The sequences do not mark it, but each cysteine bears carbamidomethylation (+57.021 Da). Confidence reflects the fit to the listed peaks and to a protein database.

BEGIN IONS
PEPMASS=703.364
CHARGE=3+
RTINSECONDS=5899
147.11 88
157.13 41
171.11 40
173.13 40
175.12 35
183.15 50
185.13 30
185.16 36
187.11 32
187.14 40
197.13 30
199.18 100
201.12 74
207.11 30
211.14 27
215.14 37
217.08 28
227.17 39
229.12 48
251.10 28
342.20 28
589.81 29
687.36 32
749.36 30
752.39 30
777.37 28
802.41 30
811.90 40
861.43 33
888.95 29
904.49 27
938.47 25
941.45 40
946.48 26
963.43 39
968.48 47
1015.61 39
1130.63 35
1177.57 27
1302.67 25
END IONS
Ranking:
#1 LLDYTEAGDN[+0.9840]CGLLLRGVK | very likely
Mods: deamidation on N10
Chemical formula: C91H150N24O31S
Matched intensity: 30%
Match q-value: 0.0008
Neutral mass: 2107.070 Da
Identified fragments: 147.11 (y1), 199.18 (a2), 227.17 (b2), 342.20 (b3), 687.36 (y13²⁺), 802.41 (y15²⁺), 941.45 (y17²⁺), 1015.61 (y9), 1130.63 (y10), 1302.67 (y12)

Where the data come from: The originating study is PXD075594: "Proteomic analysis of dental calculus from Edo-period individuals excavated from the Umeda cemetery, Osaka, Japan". Experimental condition: organism: Homo sapiens; material: dental calculus (archaeological). Protease used: trypsin. For these measurements the instrument was Q Exactive Plus and fragmentation was done by HCD.